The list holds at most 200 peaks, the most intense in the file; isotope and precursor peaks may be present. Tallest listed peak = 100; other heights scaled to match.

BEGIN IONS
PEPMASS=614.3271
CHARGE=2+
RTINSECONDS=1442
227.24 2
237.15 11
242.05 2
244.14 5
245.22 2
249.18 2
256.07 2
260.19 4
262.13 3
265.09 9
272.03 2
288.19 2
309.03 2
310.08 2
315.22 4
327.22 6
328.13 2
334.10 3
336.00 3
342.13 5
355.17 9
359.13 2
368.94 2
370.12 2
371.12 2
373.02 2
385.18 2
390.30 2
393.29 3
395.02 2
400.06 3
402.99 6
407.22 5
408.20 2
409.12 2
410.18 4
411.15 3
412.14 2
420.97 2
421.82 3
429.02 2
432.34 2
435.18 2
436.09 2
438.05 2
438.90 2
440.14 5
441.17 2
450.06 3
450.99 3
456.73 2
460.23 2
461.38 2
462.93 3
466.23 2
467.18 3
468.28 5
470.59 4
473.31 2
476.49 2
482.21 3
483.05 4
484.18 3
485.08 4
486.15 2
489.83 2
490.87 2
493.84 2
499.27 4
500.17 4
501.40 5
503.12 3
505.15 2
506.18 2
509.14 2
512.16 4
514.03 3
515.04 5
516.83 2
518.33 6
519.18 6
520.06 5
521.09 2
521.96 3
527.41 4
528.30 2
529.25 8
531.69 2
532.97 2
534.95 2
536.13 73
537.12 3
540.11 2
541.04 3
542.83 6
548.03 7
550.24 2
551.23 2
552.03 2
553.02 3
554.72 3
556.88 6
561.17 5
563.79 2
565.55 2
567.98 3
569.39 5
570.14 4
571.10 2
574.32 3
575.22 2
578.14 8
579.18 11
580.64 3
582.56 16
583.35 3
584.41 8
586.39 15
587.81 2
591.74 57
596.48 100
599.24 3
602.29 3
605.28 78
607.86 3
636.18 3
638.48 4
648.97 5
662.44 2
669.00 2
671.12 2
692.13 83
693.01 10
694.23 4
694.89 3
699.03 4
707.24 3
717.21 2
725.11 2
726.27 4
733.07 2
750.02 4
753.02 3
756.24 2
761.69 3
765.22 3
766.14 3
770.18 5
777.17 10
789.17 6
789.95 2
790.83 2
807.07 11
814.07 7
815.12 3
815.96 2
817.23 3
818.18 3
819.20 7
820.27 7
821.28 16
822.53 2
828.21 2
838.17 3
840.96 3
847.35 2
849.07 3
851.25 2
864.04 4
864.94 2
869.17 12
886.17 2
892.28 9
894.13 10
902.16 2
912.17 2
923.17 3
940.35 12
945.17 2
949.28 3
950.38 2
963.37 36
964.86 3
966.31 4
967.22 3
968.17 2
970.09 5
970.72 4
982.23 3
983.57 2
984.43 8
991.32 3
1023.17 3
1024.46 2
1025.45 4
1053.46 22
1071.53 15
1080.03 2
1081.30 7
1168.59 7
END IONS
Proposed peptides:
  RTYDYAVALR	0.99
Chemical formula: C55H86N16O16
Theoretical neutral mass: 1226.6408 Da
Error: -0.9 ppm
Bond coverage: 8 of 9
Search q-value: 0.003
Cleavage: one end was not made by the enzyme
Order taken from the database: T2-Y3
Identified fragments: 265.09: y5^2 | 288.19: y2 | 359.13: y3 | 529.25: y5 | 536.13: b4 | 537.12: b4 13C | 605.28: p-H2O^2 | 692.13: y6 | 693.01: y6 13C | 770.18: b6 | 807.07: y7 | 869.17: b7 | 940.35: b8 | 1053.46: b9 | 1071.53: y9

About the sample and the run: The enzyme used for digestion was trypsin. The instrument in this experiment was Orbitrap Fusion Lumos; ions were fragmented by CID. MS2 resolution: low (0.5 m/z tolerance).